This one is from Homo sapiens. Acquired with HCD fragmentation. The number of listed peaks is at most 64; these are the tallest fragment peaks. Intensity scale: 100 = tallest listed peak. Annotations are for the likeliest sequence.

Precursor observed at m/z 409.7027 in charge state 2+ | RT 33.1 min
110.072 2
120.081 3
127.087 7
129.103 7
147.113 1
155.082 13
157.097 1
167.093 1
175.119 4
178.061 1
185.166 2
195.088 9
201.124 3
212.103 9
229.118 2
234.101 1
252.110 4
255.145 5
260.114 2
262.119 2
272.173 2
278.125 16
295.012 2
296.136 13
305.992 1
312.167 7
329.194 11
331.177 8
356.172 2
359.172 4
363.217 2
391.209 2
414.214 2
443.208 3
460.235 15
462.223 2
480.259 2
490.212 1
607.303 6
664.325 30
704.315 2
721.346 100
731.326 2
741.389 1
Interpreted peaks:
y1	175.119
y2	272.173
y3	329.194
y4	460.235
y5	607.303
y6	664.325
y7	721.346
b2	155.082
b3	212.103
b4	359.172
b5	490.212
y2-NH3	255.145
y3-NH3	312.167
y4-NH3	443.208
y7-NH3	704.315
a2	127.087
a4	331.177
GGF internal	262.119
imm F	120.081
Sequence: PGGFMGPR
How sure: very strong
Also possible: none in contention
PTMs: none | Elemental formula: C36H55N11O9S | Calculated mass: 817.3905 Da | Explained intensity: 74% | Backbone bonds with an ion: 7 of 7 | Protein match: Connector enhancer of kinase suppressor of ras 1 (CNKSR1, Q969H4) | Protein positions: 416-423 | Organism: Homo sapiens | Observed mass: 817.391 Da | Residues the ladder does not order: none